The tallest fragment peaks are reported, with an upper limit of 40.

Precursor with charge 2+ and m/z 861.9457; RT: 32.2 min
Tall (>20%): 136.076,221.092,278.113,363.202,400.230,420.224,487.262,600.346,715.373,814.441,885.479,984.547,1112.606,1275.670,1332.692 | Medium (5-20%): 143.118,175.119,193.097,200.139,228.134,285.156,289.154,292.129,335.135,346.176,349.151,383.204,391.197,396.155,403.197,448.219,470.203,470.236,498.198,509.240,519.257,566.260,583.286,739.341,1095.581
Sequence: YGGIGYQVAVDISPQR
Match probability: 99%
Alternatives: -
Formula: C77H119N21O24
Monoisotopic mass: 1721.8737 Da
Mass error: +1.8 ppm
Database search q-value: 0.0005
From protein: Small ribosomal subunit protein uS7 (rps7, O27130)
Measured neutral mass: 1721.877 Da
Order not fixed by the main ion series: Y1-G2, P14-Q15
Explained peaks: 136.076 (immonium Y), 175.119 (y1), 193.097 (a2), 200.139 (internal QV-28), 221.092 (b2), 228.134 (internal QV), 278.113 (b3), 285.156 (internal GGIG), 292.129 (internal YQ), 349.151 (internal GYQ), 363.202 (a4), 383.204 (y3-17), 391.197 (b4), 400.230 (y3), 420.224 (a5), 448.219 (b5), 470.236 (y4-17), 487.262 (y4), 600.346 (y5), 715.373 (y6), 739.341 (b7), 814.441 (y7), 885.479 (y8), 984.547 (y9), 1095.581 (y10-17), 1112.606 (y10), 1275.670 (y11), 1332.692 (y12)

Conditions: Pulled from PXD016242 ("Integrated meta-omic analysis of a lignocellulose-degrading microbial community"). Sample conditions: organism: SEM1b microbial consortium (Ruminiclostridium thermocellum, Coprothermobacter proteolyticus, Methanothermobacter thermautotrophicus and others); material: cells from culture; medium: spruce cellulose medium; time: 13 h. Cleavage enzyme: trypsin. The peptide ions were fragmented by HCD; the mass spectrometer was Q Exactive.